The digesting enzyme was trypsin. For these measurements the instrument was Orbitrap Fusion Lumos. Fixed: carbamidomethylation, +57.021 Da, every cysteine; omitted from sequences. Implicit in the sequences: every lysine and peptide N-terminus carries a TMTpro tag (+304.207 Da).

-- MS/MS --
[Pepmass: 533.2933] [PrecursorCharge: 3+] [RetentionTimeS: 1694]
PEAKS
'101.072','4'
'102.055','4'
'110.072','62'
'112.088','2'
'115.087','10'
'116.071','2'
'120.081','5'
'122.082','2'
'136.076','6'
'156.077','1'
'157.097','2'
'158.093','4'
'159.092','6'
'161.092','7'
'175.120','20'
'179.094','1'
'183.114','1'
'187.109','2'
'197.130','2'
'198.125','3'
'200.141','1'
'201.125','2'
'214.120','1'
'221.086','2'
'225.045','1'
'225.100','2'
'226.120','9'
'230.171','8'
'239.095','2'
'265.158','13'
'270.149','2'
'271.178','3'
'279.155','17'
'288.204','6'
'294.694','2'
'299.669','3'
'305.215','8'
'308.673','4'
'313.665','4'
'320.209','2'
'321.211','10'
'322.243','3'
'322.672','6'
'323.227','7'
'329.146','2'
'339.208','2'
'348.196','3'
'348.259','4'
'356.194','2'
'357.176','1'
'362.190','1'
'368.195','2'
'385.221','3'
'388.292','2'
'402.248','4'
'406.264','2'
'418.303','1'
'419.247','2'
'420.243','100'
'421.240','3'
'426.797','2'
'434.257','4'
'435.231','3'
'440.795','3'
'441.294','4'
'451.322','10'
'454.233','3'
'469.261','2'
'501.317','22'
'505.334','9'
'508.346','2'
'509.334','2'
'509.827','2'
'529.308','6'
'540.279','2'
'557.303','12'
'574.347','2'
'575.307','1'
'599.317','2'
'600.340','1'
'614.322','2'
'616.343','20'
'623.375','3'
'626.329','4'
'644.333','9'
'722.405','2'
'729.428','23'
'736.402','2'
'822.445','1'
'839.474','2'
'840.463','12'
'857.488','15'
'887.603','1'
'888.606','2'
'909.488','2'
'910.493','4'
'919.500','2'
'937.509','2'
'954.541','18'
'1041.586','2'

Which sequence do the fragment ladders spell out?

The 3+ precursor ion, m/z 533.2933, has neutral mass 1596.858 Da.

Stepping through the y ions from the C-terminus, beginning from water plus a proton (19.018):
y1 175.120: +156.102 = R
y2 288.204: +113.084 = L/I
y3 402.248: +114.044 = N
y4 501.317: +99.069 = V
y5 616.343: +115.026 = D
y6 729.428: +113.085 = L/I
y7 857.488: +128.060 = Q
y8 954.541: +97.053 = P
Delta (MH+ - last y): 643.32 = residues left unassigned

Stepping through the b ions from the N-terminus, beginning from a proton (1.007):
b1 420.243: +419.236 = D with the terminal +304.21
b2 557.303: +137.060 = H
b3 644.333: +87.030 = S

The assignment is DHSPQLDVNLR, and calculation gives its mass as 1596.854 Da. The mass differences alone cannot distinguish L from I.

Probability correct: 99%
Explained peaks: 420.243: b1, 110.072: imm H, 729.428: y6, 501.317: y4, 175.120: y1, 616.343: y5, 954.541: y8, 279.155: b2 2+, 857.488: y7, 840.463: y7-NH3, 557.303: b2, 644.333: b3, 226.120: internal-PQ, 305.215: whole tag, 288.204: y2, 529.308: a2, 322.672: b3 2+, 313.665: b3-H2O 2+, 626.329: b3-H2O, 158.093: y1-NH3, 308.673: y5 2+, 101.072: imm Q, 402.248: y3, 385.221: y3-NH3, 198.125: internal-PQ-CO, 454.233: internal-PQLD, 271.178: y2-NH3, 435.231: b5 2+, 299.669: y5-H2O 2+, 225.100: internal-HS, 937.509: y8-NH3, 112.088: imm R-NH3, 469.261: y8-NH3 2+, 839.474: y7-H2O, 270.149: b2-H2O 2+, 599.317: y5-NH3, 329.146: internal-DVN, 540.279: b7-H2O 2+, 357.176: internal-QLD, 214.120: internal-VN, 362.190: b4-H2O 2+